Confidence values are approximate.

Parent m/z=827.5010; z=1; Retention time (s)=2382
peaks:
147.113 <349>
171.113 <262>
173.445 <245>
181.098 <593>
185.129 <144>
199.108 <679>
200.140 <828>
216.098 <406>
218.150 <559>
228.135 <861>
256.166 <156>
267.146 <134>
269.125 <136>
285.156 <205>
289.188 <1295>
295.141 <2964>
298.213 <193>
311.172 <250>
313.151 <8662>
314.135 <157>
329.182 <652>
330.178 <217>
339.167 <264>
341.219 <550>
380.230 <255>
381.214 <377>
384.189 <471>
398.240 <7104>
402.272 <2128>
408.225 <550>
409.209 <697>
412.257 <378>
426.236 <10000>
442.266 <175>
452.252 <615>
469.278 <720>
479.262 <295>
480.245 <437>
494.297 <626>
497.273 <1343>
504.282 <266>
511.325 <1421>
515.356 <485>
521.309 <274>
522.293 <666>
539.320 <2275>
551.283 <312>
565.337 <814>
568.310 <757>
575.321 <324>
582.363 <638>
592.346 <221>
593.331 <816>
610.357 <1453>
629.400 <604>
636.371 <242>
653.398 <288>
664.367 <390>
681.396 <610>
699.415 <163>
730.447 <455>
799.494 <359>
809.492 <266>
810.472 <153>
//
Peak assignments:
mz,ion
147.113,y1
218.150,y2
289.188,y3
402.272,y4
515.356,y5
629.400,y6
730.447,y7
199.108,b2
313.151,b3
426.236,b4
539.320,b5
610.357,b6
681.396,b7
200.140,y2-H2O
408.225,b4-H2O
409.209,b4-NH3
521.309,b5-H2O
522.293,b5-NH3
592.346,b6-H2O
593.331,b6-NH3
664.367,b7-NH3
171.113,a2
285.156,a3
398.240,a4
511.325,a5
582.363,a6
653.398,a7
809.492,precursor-H2O
810.472,precursor-NH3
185.129,internal IA
216.098,internal TN
228.135,internal NI
256.166,internal IAA
298.213,internal IIA
311.172,internal TNI-H2O
329.182,internal TNI
341.219,internal NII
412.257,internal NIIA
442.266,internal TNII
Leading candidate: PTNIIAAK, probability 0.99
Modified residues: none
Formula: C37H66N10O11
Calculated mass: 826.4913 Da
Precursor mass error: +3.0 ppm
Share of listed intensity explained: 79%
Backbone bonds with an ion: 7 of 7
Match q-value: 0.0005
Protein match: V-type proton ATPase subunit H (ATP6V1H, Q9UI12)
Location: 15-22
Protein's organism: Homo sapiens
Observed mass: 826.494 Da

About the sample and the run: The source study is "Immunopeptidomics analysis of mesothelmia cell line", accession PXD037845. Source organism: Homo sapiens. The experiment did not involve protease digestion of the sample. Run on Orbitrap Fusion.